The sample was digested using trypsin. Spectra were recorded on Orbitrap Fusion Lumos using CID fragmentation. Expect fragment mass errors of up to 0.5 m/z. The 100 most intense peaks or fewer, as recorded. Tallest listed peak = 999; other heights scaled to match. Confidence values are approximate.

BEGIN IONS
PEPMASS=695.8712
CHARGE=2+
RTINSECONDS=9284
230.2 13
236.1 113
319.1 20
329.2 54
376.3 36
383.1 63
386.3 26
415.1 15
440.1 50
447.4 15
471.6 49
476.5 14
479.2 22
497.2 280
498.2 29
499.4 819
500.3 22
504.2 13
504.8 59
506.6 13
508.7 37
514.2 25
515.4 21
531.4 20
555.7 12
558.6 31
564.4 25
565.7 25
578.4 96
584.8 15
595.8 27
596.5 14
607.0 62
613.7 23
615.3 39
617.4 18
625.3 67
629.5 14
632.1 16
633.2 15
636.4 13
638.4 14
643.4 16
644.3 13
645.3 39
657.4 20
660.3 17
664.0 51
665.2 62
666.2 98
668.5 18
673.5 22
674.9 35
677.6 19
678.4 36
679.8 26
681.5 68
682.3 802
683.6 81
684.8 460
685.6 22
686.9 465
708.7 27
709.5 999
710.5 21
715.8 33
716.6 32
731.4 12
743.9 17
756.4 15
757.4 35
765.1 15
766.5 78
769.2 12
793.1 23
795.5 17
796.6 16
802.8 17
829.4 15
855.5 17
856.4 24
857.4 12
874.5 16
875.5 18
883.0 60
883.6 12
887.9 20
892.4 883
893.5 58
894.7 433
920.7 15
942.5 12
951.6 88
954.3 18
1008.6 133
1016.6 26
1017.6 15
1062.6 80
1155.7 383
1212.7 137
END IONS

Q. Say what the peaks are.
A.
236.1 → y2
383.1 → y3
440.1 → y4
497.2 → y5
625.3 → y6
682.3 → y7
892.4 → y9
1062.6 → y11
329.2 → b1
386.3 → b2
499.4 → b3
709.5 → b5
766.5 → b6
894.7 → b7
951.6 → b8
1008.6 → b9
1155.7 → b10
1212.7 → b11
479.2 → y5-H2O
665.2 → y7-NH3
578.4 → b4-H2O
681.5 → a5
686.9 → p-H2O++
498.2 → y5 isotope
500.3 → b3 isotope
710.5 → b5 isotope
893.5 → y9 isotope

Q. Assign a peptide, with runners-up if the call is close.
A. (+229.16)-VGLPIGQGGFGC(+57.02)
Confidence: 0.99

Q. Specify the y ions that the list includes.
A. y2, y3, y4, y5, y6, y7, y9 and y11.

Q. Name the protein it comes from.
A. Serine/threonine-protein kinase VRK1 (VRK1, Q99986), residues 39 to 50.

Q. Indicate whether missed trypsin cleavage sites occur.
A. Zero missed sites.